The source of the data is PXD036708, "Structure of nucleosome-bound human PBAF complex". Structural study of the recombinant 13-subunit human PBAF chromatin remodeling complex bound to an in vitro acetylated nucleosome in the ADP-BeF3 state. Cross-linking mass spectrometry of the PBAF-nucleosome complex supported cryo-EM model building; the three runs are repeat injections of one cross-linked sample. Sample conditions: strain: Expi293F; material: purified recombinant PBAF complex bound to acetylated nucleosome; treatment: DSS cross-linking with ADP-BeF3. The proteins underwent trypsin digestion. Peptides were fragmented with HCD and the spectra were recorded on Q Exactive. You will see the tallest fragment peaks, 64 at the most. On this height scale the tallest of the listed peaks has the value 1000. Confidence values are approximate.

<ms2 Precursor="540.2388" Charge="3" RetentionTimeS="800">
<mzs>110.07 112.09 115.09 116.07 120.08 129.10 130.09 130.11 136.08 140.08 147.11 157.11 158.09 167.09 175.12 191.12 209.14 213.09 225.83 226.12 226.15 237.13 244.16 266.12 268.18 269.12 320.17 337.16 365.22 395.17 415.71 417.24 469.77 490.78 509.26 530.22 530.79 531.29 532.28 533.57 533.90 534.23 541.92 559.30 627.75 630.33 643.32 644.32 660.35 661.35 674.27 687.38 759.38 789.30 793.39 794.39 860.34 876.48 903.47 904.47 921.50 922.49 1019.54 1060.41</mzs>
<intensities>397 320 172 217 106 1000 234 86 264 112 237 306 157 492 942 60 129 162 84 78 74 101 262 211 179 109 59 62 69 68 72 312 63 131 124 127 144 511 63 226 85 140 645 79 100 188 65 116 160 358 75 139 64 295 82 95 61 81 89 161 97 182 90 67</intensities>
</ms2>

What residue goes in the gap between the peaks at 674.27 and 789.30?
Gap of 115.03 observed, consistent with residue mass 115.03 for aspartate (D).

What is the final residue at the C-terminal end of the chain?
Lysine, symbol K.

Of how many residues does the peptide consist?
Number of residues: 14.

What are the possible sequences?
EREDSGDAEAH(cam)AFK
Reliability: 90%

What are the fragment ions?
110.07 immonium H | 112.09 immonium R-NH3 | 120.08 immonium F | 129.10 y(1)-H2O+ | 130.09 y(1)-NH3+ | 130.11 y(1)-H2O+ 13C | 147.11 y(1)+ | 269.12 b(2)-NH3+ | 337.16 internal AH(cam)A | 365.22 y(3)+ | 395.17 internal EAH(cam) | 415.71 y(7)++ | 530.22 b(4)+ | 534.23 p-H2O+++ | 559.30 y(4)+ | 627.75 b(11)++ | 630.33 y(5)+ | 674.27 b(6)+ | 759.38 y(6)+ | 789.30 b(7)+ | 860.34 b(8)+ | 1060.41 b(10)+

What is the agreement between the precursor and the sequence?
The calculated m/z equals 540.2413; accordingly, the error equals -4.5 ppm.

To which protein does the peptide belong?
Bromodomain-containing protein 7 (BRD7, Q9NPI1), residues 275 to 288.

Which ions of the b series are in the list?
b4, b6, b7, b8, b10 and b11.

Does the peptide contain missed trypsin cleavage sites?
1 skipped, after R2.